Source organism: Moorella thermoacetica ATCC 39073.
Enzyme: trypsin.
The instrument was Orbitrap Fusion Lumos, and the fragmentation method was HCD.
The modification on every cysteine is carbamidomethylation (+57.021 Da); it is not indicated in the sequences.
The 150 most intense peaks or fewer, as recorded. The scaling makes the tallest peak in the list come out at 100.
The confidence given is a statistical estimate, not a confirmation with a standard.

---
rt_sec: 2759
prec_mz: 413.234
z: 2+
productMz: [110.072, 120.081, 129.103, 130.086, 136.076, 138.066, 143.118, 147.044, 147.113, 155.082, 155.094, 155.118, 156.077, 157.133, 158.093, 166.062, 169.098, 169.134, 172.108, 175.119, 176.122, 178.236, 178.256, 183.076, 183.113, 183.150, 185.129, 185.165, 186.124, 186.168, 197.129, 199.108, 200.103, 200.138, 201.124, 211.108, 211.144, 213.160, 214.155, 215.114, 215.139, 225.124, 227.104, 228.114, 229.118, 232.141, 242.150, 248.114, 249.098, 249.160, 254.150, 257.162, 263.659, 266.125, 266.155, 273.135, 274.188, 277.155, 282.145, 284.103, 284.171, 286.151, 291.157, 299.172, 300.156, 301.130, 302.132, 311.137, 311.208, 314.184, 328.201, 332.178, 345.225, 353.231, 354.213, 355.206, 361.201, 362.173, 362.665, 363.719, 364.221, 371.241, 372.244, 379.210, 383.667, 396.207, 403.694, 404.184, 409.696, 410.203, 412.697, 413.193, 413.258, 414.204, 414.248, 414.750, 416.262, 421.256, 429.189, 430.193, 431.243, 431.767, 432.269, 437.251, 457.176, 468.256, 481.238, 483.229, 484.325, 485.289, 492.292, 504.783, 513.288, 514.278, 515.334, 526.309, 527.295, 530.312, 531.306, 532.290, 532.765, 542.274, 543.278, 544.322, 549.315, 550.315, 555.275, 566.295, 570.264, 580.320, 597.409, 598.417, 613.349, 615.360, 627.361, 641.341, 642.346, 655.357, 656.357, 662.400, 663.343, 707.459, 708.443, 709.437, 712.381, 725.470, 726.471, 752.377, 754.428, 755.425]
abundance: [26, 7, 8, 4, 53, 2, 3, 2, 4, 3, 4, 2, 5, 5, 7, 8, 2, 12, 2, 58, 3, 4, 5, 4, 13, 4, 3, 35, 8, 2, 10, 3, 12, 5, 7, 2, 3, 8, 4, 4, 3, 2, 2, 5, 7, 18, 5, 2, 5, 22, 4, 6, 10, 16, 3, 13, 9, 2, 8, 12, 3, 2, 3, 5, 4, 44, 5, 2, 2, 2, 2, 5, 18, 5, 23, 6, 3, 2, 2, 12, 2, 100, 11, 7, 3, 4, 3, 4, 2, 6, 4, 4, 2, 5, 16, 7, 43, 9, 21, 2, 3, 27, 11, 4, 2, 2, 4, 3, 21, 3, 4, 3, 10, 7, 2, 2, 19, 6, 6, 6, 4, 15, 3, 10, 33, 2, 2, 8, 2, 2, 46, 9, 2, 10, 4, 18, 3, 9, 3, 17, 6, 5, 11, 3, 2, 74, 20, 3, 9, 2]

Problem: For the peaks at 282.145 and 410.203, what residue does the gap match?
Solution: The gap amounts to 128.058; the matching residue is glutamine (Q) at residue mass 128.059.

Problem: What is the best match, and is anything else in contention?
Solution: (pyro)-QVAQALGR
Reliability: 99%

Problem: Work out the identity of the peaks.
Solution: y1-NH3 158.093 | y1 175.119 | y1 isotope 176.122 | a2 183.113 | b2 211.108 | y2-NH3 215.114 | y2 232.141 | a3 254.150 | b3 282.145 | y3-NH3 328.201 | y3 345.225 | b4 410.203 | y4 416.262 | b5 481.238 | y5-NH3 527.295 | y5 544.322 | y6 615.360
Likely also present: VLYHQLIPVR, 3+, precursor 413.25. Ions: b2 213.160 | y2 274.188 | y3 371.241 | y4 484.325 | y5 597.409 | b5 641.341 | y6 725.470 | b6 754.428